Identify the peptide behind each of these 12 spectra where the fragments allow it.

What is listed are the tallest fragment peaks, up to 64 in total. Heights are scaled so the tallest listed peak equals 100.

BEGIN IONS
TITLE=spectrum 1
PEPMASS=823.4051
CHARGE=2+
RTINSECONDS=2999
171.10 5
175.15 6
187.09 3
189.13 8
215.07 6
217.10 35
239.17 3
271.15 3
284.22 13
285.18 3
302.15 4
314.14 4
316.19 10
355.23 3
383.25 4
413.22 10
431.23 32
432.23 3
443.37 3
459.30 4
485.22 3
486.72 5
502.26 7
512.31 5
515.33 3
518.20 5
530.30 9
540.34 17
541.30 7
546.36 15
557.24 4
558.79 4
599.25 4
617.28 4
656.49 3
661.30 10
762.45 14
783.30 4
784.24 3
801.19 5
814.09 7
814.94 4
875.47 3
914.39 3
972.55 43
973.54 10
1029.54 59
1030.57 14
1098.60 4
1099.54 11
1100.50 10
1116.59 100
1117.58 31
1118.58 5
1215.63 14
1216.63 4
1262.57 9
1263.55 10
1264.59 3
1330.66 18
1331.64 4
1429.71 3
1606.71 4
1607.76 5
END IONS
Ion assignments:
459.30	y4
546.36	y5 +S
661.30	y6 +D
762.45	y7 +T
875.47	y8 +L
972.55	y9 +P
486.72	y9 2+
1029.54	y10 +G
515.33	y10 2+
1116.59	y11 +S
558.79	y11 2+
1215.63	y12 +V
1330.66	y13 +D
217.10	b2 +SE
316.19	b3 +V
431.23	b4 +D
530.30	b5 +V
617.28	b6 +S
171.10	y1-H2O
271.15	y2-NH3
1098.60	y11-H2O
1099.54	y11-NH3
413.22	b4-H2O
512.31	b5-H2O
599.25	b6-H2O
502.26	a5
432.23	b4 iso1
973.54	y9 iso1
1030.57	y10 iso1
1117.58	y11 iso1
1331.64	y13 iso1
Rank 1: SEVDVSGPLTDSGNVR(+14.02)
Certainty: fairly confident, 90%
Other possibilities: nothing close
Elemental formula: C67H112N20O28 | Precursor mass error: +0.1 ppm | Backbone bonds with an ion: 11 of 15 | Residues the ladder does not order: S1-E2, G13-R16

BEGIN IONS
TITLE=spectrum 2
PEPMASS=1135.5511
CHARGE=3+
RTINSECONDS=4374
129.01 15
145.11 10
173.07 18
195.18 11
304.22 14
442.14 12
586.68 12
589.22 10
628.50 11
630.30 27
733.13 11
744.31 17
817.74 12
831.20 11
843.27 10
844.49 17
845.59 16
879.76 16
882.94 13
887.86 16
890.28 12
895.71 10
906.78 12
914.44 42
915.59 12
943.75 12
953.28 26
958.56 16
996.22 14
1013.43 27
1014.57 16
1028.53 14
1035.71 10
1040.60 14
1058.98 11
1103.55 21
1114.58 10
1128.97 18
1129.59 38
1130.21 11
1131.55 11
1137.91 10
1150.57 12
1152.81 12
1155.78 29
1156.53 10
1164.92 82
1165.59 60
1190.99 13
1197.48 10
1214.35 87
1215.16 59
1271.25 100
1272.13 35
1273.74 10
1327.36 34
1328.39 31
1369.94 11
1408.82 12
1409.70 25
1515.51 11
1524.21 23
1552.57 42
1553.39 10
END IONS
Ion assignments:
304.22	y2 +ER
630.30	y5 +PND
744.31	y6 +N
843.27	y7 +V
914.44	y8 +A
1013.43	y9 +V
1128.97	y21 2+
1164.92	y22 2+ +A
1214.35	y23 2+ +V
1327.36	y25 2+ +LI
1408.82	y26 2+ +Y
1524.21	y28 2+ +N(+0.98)D
1552.57	y29 2+ +G
173.07	b2 +TA
589.22	b6
1131.55	b11-NH3
1058.98	b20-H2O 2+
145.11	a2
915.59	y8 iso1
1014.57	y9 iso1
Rank 1: TAEGN(+0.98)DYLIVATTRPETMLGDAAVAVNPNDER
Certainty: doubtful, 20%
Other possibilities: TAEGNDYLIVATTRPETMLGDAAVAVNPNDER isolated at M+1 (doubtful, 10%); anything else (leaning, 70%)

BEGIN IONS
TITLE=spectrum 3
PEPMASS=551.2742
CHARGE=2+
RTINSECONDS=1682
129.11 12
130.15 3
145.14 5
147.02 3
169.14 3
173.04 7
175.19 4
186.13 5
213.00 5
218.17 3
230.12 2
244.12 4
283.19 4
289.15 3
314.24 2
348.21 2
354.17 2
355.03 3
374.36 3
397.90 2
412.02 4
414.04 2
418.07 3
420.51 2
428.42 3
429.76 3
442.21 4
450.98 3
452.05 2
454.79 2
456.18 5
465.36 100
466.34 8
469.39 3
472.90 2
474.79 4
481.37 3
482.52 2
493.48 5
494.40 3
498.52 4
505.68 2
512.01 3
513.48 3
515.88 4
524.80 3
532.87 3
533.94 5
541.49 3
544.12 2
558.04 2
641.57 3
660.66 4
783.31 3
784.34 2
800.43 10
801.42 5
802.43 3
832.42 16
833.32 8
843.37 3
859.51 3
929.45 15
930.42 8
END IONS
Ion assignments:
218.17	y2 +AK
289.15	y3 +A
832.42	y8
929.45	y9 +P
465.36	y9 2+
173.04	b2 +AT
442.21	b5 +PN(+0.98)G
129.11	y1-H2O
145.14	a2
833.32	y8 iso1
930.42	y9 iso1
Rank 1: ATPN(+0.98)GEIEAAK
Certainty: fairly confident, 95%
Other possibilities: nothing close
Elemental formula: C46H76N12O19 | Precursor mass error: -1.0 ppm | Backbone bonds with an ion: 5 of 10 | Residues the ladder does not order: A1-T2, N4-G5, E6-E8, A10-K11

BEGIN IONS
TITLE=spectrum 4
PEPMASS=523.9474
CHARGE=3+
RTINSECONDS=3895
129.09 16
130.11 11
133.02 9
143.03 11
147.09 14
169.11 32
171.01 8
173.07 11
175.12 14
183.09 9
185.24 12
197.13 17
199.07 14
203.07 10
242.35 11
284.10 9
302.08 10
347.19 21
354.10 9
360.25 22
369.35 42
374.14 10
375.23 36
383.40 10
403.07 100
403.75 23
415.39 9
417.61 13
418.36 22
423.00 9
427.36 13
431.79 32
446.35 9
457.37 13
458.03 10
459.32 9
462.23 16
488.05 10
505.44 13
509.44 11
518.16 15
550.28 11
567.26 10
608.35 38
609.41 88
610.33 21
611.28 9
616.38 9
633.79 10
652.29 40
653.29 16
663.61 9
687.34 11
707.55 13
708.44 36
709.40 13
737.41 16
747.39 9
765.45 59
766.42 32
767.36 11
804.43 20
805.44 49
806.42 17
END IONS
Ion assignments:
147.09	y1 +K
347.19	y3 +TV
462.23	y4 +N(+0.98)
609.41	y5 +F
708.44	y6 +V
805.44	y7 +P
403.07	y7 2+
652.29	b7
765.45	b8 +L
383.40	b8 2+
431.79	b9 2+ +P
129.09	y1-H2O
747.39	b8-H2O
567.26	a6
518.16	precursor-H2O 3+
610.33	y5 iso1
653.29	b7 iso1
709.40	y6 iso1
766.42	b8 iso1
806.42	y7 iso1
Rank 1: GGTEHLGLPVFN(+0.98)TVK
Certainty: confident, 98%
Other possibilities: nothing close
Elemental formula: C71H112N18O22 | Precursor mass error: +0.3 ppm | Backbone bonds with an ion: 7 of 14 | Residues the ladder does not order: G1-G7, T13-V14

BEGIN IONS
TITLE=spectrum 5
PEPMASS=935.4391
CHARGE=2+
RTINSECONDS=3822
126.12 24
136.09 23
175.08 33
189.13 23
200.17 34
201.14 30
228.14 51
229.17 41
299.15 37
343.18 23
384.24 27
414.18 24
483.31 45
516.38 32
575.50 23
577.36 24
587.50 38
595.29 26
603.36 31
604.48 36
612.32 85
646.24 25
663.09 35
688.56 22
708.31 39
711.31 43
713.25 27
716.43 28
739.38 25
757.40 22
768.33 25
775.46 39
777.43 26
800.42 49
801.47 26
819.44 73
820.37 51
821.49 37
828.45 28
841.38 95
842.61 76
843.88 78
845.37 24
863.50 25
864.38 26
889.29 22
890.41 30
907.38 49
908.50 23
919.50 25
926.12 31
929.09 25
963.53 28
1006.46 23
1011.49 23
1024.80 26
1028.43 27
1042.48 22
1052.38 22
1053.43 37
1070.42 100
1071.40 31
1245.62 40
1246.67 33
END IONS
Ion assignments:
189.13	y2 +VA
800.42	y8
963.53	y9 +Y
228.14	b2 +NL
299.15	b3 +A
414.18	b4 +D
708.31	b6 +FM(+15.99)
907.38	b8 +AQ
1070.42	b9 +Y
889.29	b8-H2O
890.41	b8-NH3
1052.38	b9-H2O
1053.43	b9-NH3
200.17	a2
1042.48	a9
926.12	precursor-H2O 2+
136.09	imm Y
801.47	y8 iso1
908.50	b8 iso1
1071.40	b9 iso1
Rank 1: NLADFM(+15.99)AQYPATNVEVA
Certainty: fairly confident, 90%
Other possibilities: nothing close
Elemental formula: C82H124N20O28S | Precursor mass error: +1.2 ppm | Backbone bonds with an ion: 7 of 16 | Residues the ladder does not order: N1-L2, F5-M6, A7-Q8, P10-E15, V16-A17

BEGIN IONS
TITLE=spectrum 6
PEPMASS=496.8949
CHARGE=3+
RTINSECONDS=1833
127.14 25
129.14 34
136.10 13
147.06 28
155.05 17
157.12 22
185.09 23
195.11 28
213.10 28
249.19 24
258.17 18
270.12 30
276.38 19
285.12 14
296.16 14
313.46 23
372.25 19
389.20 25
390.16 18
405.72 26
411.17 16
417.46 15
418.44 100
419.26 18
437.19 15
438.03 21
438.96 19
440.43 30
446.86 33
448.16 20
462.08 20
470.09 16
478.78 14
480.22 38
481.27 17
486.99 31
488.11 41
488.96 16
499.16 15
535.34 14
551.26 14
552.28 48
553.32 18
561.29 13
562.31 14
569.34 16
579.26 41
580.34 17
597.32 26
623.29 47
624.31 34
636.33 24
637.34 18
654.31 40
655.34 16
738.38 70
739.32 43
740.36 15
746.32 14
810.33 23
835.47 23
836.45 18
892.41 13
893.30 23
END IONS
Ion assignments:
147.06	y1 +K
389.20	y3 +NQ
552.28	y4 +Y
623.29	y5 +A
738.38	y6 +D
835.47	y7 +P
418.44	y7 2+
892.41	y8 +G
446.86	y8 2+
195.11	b2 +GH
296.16	b3 +T
411.17	b4 +D
654.31	b7 +SVG
129.14	y1-H2O
258.17	y2-NH3
480.22	b5-H2O
579.26	b6-H2O
597.32	b6 or y11 2+
136.10	imm Y
481.27	b5-H2O iso1
553.32	y4 iso1
580.34	b6-H2O iso1
655.34	b7 iso1
739.32	y6 iso1
Rank 1: GHTDSVGPDAYNQK
Certainty: confident, 99%
Other possibilities: nothing close
Elemental formula: C62H93N19O24 | Precursor mass error: -0.8 ppm | Backbone bonds with an ion: 10 of 13 | Residues the ladder does not order: G1-H2, S5-V6, N12-Q13

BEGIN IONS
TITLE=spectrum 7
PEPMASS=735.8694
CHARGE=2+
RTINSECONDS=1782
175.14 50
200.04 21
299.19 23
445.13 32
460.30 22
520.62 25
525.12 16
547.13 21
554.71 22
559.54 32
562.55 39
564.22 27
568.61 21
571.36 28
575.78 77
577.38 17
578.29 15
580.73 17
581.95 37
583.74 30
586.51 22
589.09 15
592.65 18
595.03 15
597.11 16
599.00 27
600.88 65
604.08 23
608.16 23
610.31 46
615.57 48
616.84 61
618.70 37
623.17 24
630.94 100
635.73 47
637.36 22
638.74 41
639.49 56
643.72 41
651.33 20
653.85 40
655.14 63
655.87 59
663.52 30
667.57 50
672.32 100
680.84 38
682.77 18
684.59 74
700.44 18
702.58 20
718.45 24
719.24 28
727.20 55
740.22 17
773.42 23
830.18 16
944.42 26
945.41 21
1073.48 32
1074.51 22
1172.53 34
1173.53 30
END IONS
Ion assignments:
175.14	y1 +R
445.13	y4 +QAA
830.18	y8
944.42	y9 +N
1073.48	y10 +E
1172.53	y11 +V
200.04	b2 +QA
299.19	b3 +V
623.17	b6-H2O
727.20	precursor-H2O 2+
1074.51	y10 iso1
1173.53	y11 iso1
Rank 1: QAVVENNAAEQAAR
Certainty: confident, 99%
Other possibilities: nothing close
Elemental formula: C59H99N21O23 | Precursor mass error: +1.3 ppm | Backbone bonds with an ion: 7 of 13 | Residues the ladder does not order: Q1-A2, N7-E10, Q11-A13

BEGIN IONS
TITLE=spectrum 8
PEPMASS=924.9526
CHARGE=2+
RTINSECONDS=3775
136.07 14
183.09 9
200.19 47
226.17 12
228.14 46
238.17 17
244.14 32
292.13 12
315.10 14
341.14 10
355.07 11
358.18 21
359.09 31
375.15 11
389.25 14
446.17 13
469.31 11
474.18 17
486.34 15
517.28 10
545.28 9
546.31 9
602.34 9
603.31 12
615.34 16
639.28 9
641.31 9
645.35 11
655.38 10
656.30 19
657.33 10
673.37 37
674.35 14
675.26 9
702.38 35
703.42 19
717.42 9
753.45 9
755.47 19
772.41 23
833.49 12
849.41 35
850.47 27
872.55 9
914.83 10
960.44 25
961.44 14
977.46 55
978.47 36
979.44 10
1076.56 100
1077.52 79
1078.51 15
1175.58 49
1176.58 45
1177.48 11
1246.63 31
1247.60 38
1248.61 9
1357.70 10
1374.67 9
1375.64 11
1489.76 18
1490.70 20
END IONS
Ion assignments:
702.38	y6
849.41	y7 +F
977.46	y8 +Q
1076.56	y9 +V
1175.58	y10 +V
1246.63	y11 +A
1374.67	y12 +Q
1489.76	y13 +D
228.14	b2 +NL
359.09	b3 +M
474.18	b4 +D
602.34	b5 +Q
673.37	b6 +A
772.41	b7 +V
960.44	y8-NH3
1357.70	y12-NH3
341.14	b3-H2O
655.38	b6-H2O
656.30	b6-NH3
755.47	b7-NH3
200.19	a2
446.17	a4
645.35	a6
657.33	b6-NH3 iso1
674.35	b6 iso1
703.42	y6 iso1
961.44	y8-NH3 iso1
978.47	y8 iso1
1077.52	y9 iso1
1176.58	y10 iso1
1490.70	y13 iso1
Rank 1: NLMDQAVVQFAEQNP(+15.99)K isolated at M+1
Certainty: fairly confident, 95%
Other possibilities: nothing close
Elemental formula: C79H126N22O27S | Backbone bonds with an ion: 9 of 15 | Residues the ladder does not order: N1-L2, A11-K16

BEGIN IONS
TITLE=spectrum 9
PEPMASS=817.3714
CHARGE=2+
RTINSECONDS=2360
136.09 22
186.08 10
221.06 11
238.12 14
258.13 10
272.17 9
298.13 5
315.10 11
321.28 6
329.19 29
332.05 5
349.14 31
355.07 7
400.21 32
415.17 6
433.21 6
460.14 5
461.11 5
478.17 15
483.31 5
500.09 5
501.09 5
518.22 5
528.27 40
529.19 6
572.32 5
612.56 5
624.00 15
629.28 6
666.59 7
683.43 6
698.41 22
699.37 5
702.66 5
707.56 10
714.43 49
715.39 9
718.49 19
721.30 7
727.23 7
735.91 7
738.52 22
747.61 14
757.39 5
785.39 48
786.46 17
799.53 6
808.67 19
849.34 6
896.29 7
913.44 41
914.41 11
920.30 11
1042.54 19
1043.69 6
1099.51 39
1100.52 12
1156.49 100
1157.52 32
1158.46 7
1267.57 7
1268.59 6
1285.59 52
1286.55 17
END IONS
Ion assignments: nothing assigned
Rank 1: none found

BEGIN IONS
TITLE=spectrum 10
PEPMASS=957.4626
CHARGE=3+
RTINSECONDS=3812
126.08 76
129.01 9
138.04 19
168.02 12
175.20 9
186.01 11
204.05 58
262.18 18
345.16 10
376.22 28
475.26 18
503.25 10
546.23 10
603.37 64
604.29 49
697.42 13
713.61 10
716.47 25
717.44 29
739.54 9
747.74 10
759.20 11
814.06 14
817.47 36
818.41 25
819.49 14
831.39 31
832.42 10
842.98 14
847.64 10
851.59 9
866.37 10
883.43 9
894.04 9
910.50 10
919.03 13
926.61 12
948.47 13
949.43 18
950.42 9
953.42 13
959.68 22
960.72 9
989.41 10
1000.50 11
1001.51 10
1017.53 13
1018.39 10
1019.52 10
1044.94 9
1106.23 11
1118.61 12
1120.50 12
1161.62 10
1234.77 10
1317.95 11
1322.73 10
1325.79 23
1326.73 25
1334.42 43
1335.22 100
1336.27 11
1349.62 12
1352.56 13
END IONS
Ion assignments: nothing assigned
Rank 1: no reliable match

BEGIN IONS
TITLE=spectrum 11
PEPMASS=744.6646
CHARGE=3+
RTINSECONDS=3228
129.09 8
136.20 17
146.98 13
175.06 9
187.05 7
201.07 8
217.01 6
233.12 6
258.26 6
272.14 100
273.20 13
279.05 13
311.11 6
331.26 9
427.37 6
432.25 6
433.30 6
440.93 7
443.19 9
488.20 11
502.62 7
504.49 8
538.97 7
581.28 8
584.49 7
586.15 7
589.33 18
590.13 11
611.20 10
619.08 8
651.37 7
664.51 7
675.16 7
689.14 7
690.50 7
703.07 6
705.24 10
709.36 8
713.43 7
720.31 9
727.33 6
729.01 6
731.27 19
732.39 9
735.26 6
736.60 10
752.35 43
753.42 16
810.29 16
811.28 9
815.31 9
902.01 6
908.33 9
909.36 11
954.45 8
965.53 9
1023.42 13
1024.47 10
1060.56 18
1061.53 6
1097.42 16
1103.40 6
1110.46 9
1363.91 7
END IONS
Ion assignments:
175.06	y1 +R
272.14	y2 +P
488.20	y4 +TD
589.33	y5 +T
752.35	y6 +Y
908.33	y8 +GV
619.08	y11 2+ +DVD
187.05	b2 +AD
731.27	b6
1110.46	b9 +YTD
735.26	y6-NH3
1023.42	y9 or y17 2+
732.39	b6 iso1
753.42	y6 iso1
Rank 1: ADEC(+71.04)QIYTDVDGVYTTDPR
Certainty: leaning, 70%
Other possibilities: anything else (doubtful, 30%)

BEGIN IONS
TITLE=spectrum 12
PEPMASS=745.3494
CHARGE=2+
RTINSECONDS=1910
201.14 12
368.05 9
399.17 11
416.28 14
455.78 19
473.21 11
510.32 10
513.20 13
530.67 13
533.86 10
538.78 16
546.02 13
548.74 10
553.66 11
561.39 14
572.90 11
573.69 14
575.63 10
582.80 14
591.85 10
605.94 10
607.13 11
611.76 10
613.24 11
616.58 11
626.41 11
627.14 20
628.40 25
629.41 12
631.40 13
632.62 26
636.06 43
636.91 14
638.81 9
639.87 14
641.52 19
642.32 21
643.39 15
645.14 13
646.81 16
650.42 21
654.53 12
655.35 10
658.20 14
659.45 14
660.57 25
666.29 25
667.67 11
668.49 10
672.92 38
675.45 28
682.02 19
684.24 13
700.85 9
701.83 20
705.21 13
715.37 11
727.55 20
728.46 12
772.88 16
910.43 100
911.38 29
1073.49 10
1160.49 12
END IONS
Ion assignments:
416.28	y4
628.40	y6 +PN(+0.98)
910.43	y9 +PAN
455.78	y9 2+
1073.49	y10 +Y
1160.49	y11 +S
201.14	b2 +VT
513.20	y5-H2O
659.45	b6-H2O
399.17	b4-H2O or y4-NH3
629.41	y6 iso1
911.38	y9 iso1
Rank 1: VTESYPANPN(+0.98)GSPR
Certainty: leaning, 80%
Other possibilities: VTESYPAN(+0.98)PNGSPR (doubtful, 5%)
Same sequence; the site is what is uncertain.

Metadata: Protease: trypsin. These are HCD spectra acquired on Orbitrap Fusion. The fragment scans are low resolution (about ±0.5 m/z).